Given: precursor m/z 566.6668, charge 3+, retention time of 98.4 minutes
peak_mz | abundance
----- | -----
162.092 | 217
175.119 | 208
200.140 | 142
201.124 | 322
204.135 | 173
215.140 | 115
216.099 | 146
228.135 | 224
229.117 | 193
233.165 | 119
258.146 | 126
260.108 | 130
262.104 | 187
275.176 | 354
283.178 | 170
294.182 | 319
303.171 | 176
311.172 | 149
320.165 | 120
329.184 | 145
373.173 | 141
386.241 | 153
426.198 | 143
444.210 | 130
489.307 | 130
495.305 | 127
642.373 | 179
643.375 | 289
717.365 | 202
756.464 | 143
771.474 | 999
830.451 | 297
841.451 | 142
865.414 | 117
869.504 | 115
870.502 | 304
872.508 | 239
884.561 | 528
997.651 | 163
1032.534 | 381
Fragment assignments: 489.307 = y5, 771.474 = y7 +PK[Carbamidomethyl], 386.241 = y7(2+), 884.561 = y8 +L, 997.651 = y9 +I, 258.146 = b3 +SGL, 373.173 = b4 +D, 311.172 = internal LNT-18, 329.184 = internal LNT, 444.210 = internal DLNT
Interpretation: SGLDLNTILPK[Carbamidomethyl]VGVSK, tentative, 40%
Neutral mass: 1696.979 Da

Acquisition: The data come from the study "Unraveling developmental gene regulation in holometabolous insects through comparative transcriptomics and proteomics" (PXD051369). The sample material stems from Bombyx mori. Recorded for this sample: material: whole animal; time: pupa, day 3 post-pupation; stage: pupa. The proteins had been digested by trypsin. The peptide ions were fragmented by HCD; the mass spectrometer was Orbitrap Exploris 480.